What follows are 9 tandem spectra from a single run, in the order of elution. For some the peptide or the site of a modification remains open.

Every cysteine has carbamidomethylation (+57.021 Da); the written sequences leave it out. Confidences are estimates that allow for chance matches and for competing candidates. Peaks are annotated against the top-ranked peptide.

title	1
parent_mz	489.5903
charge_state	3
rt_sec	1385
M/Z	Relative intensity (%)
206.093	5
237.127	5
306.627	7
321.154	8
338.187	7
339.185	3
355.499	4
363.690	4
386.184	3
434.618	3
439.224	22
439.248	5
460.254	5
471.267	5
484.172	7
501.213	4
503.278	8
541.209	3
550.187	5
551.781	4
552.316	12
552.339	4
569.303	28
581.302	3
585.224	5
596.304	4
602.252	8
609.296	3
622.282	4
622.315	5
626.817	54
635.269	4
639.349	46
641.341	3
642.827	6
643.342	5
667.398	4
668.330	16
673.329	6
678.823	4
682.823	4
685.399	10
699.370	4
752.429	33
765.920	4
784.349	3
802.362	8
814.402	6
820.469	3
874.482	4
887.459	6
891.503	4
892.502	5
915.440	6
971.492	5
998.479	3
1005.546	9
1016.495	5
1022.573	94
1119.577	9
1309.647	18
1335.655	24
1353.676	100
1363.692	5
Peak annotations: 338.187 y2 +YR | 439.224 y3 +T | 552.316 y4 +I | 639.349 y5 +S | 752.429 y6 +I | 1022.573 y8 +NR | 569.303 y9(2+) +D | 626.817 y10(2+) +D | 1353.676 y11 +T | 915.440 b8 | 321.154 y2-NH3 | 622.315 y5-NH3 | 891.503 y7-NH3 | 1005.546 y8-NH3 | 503.278 y8-NH3(2+) | 1119.577 y9-H2O | 1335.655 y11-H2O | 668.330 y11-H2O(2+) | 887.459 a8 | 471.267 internal-NRIS
Possible sequences:
- LTDDNRISITYR: 99%
Modifications: none
Error: -2.3 ppm
Source protein: Aldose 1-epimerase (galM, P0A9C3)

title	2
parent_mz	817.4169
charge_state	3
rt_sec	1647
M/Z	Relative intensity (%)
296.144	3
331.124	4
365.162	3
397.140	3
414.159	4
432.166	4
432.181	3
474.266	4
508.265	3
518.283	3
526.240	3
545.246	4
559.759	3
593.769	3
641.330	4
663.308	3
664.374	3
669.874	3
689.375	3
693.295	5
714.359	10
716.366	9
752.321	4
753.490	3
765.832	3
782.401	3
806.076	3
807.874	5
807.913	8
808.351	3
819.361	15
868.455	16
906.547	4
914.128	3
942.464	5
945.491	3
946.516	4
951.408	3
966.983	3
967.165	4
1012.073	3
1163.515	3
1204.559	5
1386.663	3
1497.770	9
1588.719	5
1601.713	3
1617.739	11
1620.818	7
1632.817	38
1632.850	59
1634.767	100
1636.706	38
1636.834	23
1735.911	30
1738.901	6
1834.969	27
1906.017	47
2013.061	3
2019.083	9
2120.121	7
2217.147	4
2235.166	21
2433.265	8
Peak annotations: 689.375 y12(2+) | 1735.911 y16 | 868.455 y16(2+) | 1834.969 y17 +V | 1906.017 y18 +A | 2019.083 y19 +L | 2120.121 y20 +T | 2235.166 y21 +D | 331.124 b3 +TND | 432.166 b4 +T | 545.246 b5 +L | 2217.147 y21-H2O | 414.159 b4-H2O
Possible sequences:
- TNDTLAVTGEAFSRQESGVALRK: 90%
Modifications: none
Error: -11.1 ppm
Source protein: L-cystine-binding protein TcyJ (tcyJ, P0AEM9)

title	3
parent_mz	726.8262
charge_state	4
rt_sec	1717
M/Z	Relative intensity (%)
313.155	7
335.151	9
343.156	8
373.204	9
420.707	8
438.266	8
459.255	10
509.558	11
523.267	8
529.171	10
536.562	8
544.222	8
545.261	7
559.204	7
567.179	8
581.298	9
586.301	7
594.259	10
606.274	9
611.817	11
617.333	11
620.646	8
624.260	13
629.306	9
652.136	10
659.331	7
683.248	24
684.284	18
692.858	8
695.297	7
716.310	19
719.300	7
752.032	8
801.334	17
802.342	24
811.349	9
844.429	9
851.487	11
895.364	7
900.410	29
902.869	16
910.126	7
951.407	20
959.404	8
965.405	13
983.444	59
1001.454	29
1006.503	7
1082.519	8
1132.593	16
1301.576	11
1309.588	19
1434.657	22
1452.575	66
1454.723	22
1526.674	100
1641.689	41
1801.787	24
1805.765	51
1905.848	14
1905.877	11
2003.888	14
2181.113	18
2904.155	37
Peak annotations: 683.248 y5 | 811.349 y6 +K | 544.222 y8(2+) +EF | 1301.576 y10 +DV | 1526.674 y12 +PQ | 509.558 y12(3+) | 1641.689 y13 +D | 902.869 y14(2+) +Y | 801.334 b6 | 900.410 b7 +V | 1001.454 b8 +T | 983.444 b8-H2O | 1082.519 b9-H2O | 965.405 b16-NH3(2+)
Possible sequences:
- LYHEEEVTVYDPQDVEFKCTCSR: 90%
Modifications: only the fixed ones
Error: +0.5 ppm
Source protein: 33 kDa chaperonin (hslO, P0A6Y7)

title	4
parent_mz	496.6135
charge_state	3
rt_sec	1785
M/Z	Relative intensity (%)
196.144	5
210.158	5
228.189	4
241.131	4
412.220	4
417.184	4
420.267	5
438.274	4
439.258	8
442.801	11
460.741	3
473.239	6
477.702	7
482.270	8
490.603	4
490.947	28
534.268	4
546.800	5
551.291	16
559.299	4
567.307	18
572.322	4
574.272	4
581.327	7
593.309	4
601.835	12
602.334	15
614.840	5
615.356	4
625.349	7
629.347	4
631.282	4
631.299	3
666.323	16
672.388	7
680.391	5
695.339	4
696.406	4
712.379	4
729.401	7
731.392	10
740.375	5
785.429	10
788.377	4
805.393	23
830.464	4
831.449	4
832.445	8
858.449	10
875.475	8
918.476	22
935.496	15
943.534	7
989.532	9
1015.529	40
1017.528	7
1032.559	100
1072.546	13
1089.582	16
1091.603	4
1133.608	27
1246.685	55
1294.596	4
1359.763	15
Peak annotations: 551.291 y4 | 666.323 y5 +D | 935.496 y7 +LR | 1032.559 y8 +P | 1133.608 y9 +T | 567.307 y9(2+) | 1246.685 y10 +L | 1359.763 y11 +L | 680.391 y11(2+) | 534.268 y4-NH3 | 805.393 y6-NH3 | 918.476 y7-NH3 | 1015.529 y8-NH3 | 614.840 y10-H2O(2+) | 438.274 b4-H2O | 439.258 b4-NH3 | 490.603 prec-H2O(3+) | 490.947 prec-NH3(3+) | 482.270 internal-PLRD
Possible sequences:
- QLLTPLRDQFTR: 99%
Modifications: none
Error: -4.7 ppm
Source protein: Beta-galactosidase (lacZ, Q8X685)

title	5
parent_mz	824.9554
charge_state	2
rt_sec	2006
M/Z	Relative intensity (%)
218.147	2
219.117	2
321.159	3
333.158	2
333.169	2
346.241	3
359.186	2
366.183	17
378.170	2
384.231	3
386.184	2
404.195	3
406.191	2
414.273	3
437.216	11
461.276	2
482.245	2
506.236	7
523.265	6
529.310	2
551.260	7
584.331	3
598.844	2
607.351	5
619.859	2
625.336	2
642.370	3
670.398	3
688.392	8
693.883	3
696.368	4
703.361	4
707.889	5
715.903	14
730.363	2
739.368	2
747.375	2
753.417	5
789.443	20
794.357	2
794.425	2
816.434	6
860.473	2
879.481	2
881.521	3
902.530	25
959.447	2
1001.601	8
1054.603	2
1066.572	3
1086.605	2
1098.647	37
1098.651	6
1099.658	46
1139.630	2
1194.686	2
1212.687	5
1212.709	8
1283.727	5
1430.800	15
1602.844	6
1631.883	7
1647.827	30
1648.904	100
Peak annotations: 218.147 y2 +AK | 346.241 y3 +K | 461.276 y4 +D | 688.392 y7 +GAV | 789.443 y8 +T | 902.530 y9 +L | 1001.601 y10 +V | 1098.651 y11 +P | 1212.687 y12 +N | 1283.727 y13 +A | 642.370 y13(2+) | 1430.800 y14 +F | 715.903 y14(2+) | 219.117 b2 +AF | 366.183 b3 +F | 437.216 b4 +A | 551.260 b5 +N | 747.375 b7 +PV | 860.473 b8 +L | 670.398 y7-H2O | 1194.686 y12-H2O | 730.363 b7-NH3 | 523.265 a5 | 816.434 prec-NH3(2+) | 1648.904 prec | 333.158 internal-FAN
Possible sequences:
- AFFANPVLTGAVDKAK: 99%
Modifications: none
Error: -1.3 ppm
Source protein: 2,3-bisphosphoglycerate-independent phosphoglycerate mutase (gpmI, Q8XDE9)

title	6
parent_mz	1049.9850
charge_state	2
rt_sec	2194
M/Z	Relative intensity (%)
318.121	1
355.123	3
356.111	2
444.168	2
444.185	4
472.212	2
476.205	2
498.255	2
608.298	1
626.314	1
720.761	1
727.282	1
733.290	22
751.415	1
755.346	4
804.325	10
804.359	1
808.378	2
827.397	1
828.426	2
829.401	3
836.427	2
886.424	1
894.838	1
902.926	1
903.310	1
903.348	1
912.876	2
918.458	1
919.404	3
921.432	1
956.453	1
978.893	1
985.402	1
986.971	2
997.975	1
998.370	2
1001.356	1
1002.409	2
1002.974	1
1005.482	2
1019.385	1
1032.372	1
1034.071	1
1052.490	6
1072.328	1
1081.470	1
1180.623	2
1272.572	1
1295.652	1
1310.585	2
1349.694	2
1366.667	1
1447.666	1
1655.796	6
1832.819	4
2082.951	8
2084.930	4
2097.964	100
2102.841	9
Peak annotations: 476.205 y4 | 733.290 y6 +PC | 804.325 y7 +A | 1655.796 y15 | 921.432 y17(2+) +DA | 444.168 b4 | 755.346 b7 +PIT | 1295.652 b12 | 1366.667 b13 +A | 355.123 b3-H2O | 356.111 b3-NH3 | 808.378 b8-H2O | 498.255 internal-PITAD | 626.314 internal-PITADQ
Possible sequences:
- EQDAPITADQLLAPCDGER: 90%
Modifications: only the fixed ones
Error: -3.9 ppm
Source protein: Malate synthase A (aceB, P08997)

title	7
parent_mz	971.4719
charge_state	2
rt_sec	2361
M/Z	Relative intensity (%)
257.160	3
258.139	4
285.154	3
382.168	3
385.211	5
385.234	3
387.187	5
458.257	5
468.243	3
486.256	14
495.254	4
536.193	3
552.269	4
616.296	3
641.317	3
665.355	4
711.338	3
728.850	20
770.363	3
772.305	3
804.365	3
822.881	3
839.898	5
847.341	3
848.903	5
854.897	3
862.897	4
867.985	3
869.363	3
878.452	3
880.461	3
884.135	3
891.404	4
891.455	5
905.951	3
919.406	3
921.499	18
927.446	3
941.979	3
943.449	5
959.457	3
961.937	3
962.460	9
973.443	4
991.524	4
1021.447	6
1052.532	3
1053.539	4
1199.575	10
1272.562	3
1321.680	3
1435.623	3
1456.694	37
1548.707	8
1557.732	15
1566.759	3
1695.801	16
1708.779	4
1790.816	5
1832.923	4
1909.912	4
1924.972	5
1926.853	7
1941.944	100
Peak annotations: 921.499 y9 | 1052.532 y10 +M | 1456.694 y13 +PCF | 728.850 y13(2+) | 1557.732 y14 +T | 385.211 b4 | 486.256 b5 +T | 1021.447 b9 | 770.363 y14-H2O(2+) | 468.243 b5-H2O | 1199.575 b11-H2O | 458.257 a5 | 962.460 prec-H2O(2+) | 1941.944 prec
Possible sequences:
- GVVETPCFMPVGTYGTVK: 60%
- anything else: 40%

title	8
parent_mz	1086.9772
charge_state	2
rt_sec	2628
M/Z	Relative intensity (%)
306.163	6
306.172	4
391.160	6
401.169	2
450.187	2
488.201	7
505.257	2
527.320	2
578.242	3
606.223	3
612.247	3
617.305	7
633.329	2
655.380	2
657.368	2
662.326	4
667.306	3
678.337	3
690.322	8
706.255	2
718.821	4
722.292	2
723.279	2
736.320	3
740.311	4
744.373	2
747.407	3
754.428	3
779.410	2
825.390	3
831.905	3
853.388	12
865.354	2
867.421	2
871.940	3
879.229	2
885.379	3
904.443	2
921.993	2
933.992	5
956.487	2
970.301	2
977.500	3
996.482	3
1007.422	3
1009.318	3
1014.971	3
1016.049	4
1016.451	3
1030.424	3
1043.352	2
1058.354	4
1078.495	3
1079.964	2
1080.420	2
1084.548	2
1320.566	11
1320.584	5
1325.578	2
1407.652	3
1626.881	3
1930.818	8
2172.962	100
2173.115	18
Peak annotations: 306.163 y2 +MR | 617.305 y5 +PVD | 1320.566 y12 | 1030.424 y17(2+) | 690.322 b5 | 853.388 b6 +Y | 662.326 a5 | 825.390 a6
Possible sequences:
- IQFDWYPTSDSTDPVDMR: 90%
Modifications: none
Error: -3.3 ppm
Source protein: Glucans biosynthesis protein D (mdoD, Q8X9V1)

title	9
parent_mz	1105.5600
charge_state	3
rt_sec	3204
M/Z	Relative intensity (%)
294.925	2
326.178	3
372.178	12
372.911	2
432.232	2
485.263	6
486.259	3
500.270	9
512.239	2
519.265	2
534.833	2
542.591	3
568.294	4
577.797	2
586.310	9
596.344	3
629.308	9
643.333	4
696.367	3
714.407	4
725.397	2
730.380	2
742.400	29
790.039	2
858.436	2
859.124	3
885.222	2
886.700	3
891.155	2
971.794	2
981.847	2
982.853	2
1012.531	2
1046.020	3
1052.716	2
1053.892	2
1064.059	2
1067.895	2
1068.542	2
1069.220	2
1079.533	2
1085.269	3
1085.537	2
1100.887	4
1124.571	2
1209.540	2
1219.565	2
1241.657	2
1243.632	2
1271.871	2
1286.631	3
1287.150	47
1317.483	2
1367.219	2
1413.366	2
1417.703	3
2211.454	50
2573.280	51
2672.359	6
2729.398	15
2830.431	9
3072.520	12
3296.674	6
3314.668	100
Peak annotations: 1124.571 y20(2+) | 2573.280 y23 +PID | 1287.150 y23(2+) | 2672.359 y24 +V | 2729.398 y25 +G | 2830.431 y26 +T | 981.847 y27(3+) +L | 3072.520 y28 +E | 372.178 b3 +IEE | 485.263 b4 +L | 586.310 b5 +T | 643.333 b6 +G | 742.400 b7 +V | 1241.657 b23(2+) | 568.294 b5-H2O | 1367.219 b25-H2O(2+) | 714.407 a7
Possible sequences:
- IEELTGVPIDIISTGPDRTETMILRDPFDA: 90%
Modifications: none
Error: -5.1 ppm
Source protein: Adenylosuccinate synthetase (purA, P0A7D6)

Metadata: Species listed for the study: Saccharomyces cerevisiae and Escherichia coli str. K-12 substr. W3110. Sample conditions: extract: newly synthesised protein eluate (amino acid-blocked streptavidin beads). The sample was digested using trypsin. These spectra were measured on Bruker Daltonics timsTOF series.